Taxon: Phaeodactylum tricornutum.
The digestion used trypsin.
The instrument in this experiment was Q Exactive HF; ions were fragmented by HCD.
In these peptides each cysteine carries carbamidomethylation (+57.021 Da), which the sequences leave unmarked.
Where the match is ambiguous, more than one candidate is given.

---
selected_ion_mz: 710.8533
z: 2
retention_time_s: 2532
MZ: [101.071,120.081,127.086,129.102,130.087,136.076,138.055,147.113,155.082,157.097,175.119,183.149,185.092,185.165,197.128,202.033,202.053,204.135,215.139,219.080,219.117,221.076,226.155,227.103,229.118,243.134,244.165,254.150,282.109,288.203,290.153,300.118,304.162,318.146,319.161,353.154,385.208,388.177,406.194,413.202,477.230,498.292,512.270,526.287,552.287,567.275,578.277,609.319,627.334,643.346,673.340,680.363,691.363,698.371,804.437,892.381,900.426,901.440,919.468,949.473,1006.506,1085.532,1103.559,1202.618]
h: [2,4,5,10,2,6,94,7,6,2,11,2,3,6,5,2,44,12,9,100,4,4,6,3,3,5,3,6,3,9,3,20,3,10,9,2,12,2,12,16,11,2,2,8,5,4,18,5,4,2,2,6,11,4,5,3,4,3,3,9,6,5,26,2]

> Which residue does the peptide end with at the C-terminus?
K, that is, lysine.

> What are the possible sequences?
- AM(ox)VPSDILTASN(deam)GK (confidence 99%)

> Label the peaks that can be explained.
mz,ion
219.080,b(2)
1103.559,y(11)
300.118,int. PSD
578.277,y(6)
413.202,int. PSDI
204.135,y(2)
406.194,y(4)
477.230,y(5)
691.363,y(7)
318.146,b(3)
129.102,y(1)-H2O
215.139,int. LT
319.161,y(3)
526.287,int. PSDIL
147.113,y(1)
1006.506,y(10)
254.150,b(3)-CH4SO
155.082,b(2)-CH4SO
552.287,y(11)++
197.128,int. VP
627.334,int. PSDILT
919.468,y(9)
185.092,int. PS
290.153,a(3)
229.118,int. DI
282.109,int. PSD-H2O
1202.618,y(12)
157.097,int. PS-CO
130.087,y(1)-NH3

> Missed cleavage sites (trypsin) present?
None were missed.

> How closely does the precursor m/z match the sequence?
The expected m/z is 710.8530, making the error +0.4 ppm.